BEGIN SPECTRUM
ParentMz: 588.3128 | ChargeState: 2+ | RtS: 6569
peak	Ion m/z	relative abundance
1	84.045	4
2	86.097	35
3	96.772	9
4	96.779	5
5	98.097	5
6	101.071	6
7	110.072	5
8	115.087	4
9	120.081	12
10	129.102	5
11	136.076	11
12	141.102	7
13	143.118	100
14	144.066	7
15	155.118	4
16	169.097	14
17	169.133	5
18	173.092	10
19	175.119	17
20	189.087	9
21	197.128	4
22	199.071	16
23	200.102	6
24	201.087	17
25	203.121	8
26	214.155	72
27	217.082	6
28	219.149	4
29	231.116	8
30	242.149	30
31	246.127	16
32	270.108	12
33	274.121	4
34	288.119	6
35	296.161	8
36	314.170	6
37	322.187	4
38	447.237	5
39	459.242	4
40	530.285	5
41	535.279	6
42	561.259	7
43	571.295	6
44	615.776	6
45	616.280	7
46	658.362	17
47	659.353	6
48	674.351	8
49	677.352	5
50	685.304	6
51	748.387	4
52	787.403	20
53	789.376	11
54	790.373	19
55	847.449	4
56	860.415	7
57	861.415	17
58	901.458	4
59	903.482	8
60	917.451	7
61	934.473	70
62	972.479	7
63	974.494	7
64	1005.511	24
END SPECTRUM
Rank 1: [Carbamidomethyl]-LAFENQQLR
Confidence in the match: 0.80
Not ruled out: none of these - 0.20
Peaks accounted for: {"143.12": "a1", "214.16": "a2", "934.47": "y7", "86.10": "imm(L/I)", "242.15": "b2", "1005.51": "y8", "787.40": "y6", "658.36": "y5", "175.12": "y1", "120.08": "imm(F)", "917.45": "y7-NH3", "101.07": "imm(Q)", "84.05": "imm(E-H2O)"}

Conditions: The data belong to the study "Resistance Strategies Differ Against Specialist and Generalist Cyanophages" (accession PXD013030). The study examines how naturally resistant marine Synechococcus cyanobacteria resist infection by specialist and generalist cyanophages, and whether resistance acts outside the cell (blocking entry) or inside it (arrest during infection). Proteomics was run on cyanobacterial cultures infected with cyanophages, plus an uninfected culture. Sample conditions: organism: Synechococcus; treatment: cyanophage infection. The peptides come from proteins digested with trypsin. Instrument: Q Exactive, HCD.